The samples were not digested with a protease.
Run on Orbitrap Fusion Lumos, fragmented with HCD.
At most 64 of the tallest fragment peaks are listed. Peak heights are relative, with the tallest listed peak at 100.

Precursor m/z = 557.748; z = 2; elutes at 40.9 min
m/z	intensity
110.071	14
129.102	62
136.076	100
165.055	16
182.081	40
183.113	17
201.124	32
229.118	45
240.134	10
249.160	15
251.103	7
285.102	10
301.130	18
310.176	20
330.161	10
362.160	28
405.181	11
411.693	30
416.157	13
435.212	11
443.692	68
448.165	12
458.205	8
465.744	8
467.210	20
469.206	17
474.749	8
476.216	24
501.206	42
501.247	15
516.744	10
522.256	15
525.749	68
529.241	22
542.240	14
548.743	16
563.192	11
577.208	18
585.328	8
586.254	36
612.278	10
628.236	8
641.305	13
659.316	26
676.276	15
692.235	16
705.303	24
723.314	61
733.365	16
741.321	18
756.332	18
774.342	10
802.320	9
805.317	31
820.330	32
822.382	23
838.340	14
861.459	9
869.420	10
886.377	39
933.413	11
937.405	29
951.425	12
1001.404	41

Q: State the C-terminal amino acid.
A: Y, tyrosine.

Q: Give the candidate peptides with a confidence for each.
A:
#1 LDYHM[+15.9949]EKY (0.99)

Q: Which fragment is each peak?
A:
mz,ion
182.081,y1 +Y
310.176,y2 +K
586.254,y4 +M[+15.9949]E
723.314,y5 +H
362.160,y5²⁺
886.377,y6 +Y
443.692,y6²⁺
1001.404,y7 +D
501.206,y7²⁺
229.118,b2 +LD
529.241,b4 +YH
676.276,b5 +M[+15.9949]
805.317,b6 +E
933.413,b7 +K
467.210,b7²⁺
522.256,y4-CH4SO
659.316,y5-CH4SO
705.303,y5-H2O
330.161,y5-CH4SO²⁺
822.382,y6-CH4SO
411.693,y6-CH4SO²⁺
937.405,y7-CH4SO
469.206,y7-CH4SO²⁺
612.278,b5-CH4SO
741.321,b6-CH4SO
869.420,b7-CH4SO
458.205,b7-H2O²⁺
201.124,a2
501.247,a4
525.749,precursor-CH4SO²⁺
548.743,precursor-H2O²⁺
285.102,int(HM[+15.9949])
301.130,int(YH)
405.181,int(M[+15.9949]EK)
416.157,int(DYH)
448.165,int(YHM[+15.9949])
542.240,int(HM[+15.9949]EK)
563.192,int(DYHM[+15.9949])
577.208,int(YHM[+15.9949]E)
110.071,imm. H
136.076,imm. Y